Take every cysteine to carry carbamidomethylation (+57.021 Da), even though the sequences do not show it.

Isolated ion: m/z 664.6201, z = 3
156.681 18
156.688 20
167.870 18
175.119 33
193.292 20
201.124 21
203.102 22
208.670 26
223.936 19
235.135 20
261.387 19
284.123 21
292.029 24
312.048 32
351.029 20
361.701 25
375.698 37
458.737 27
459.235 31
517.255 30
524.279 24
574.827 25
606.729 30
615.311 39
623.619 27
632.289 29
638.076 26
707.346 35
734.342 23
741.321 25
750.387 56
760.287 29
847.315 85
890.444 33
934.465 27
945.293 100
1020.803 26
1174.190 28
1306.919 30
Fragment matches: -
Proposed sequence: not identified
Observed mass: 1990.838 Da

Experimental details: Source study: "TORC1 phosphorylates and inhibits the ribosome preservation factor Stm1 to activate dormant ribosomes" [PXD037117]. Organisms in this study: Saccharomyces cerevisiae and Homo sapiens. Experimental condition: extract: phosphopeptides (Fe(III)-IMAC enrichment). The measurements were made on Orbitrap Fusion Lumos.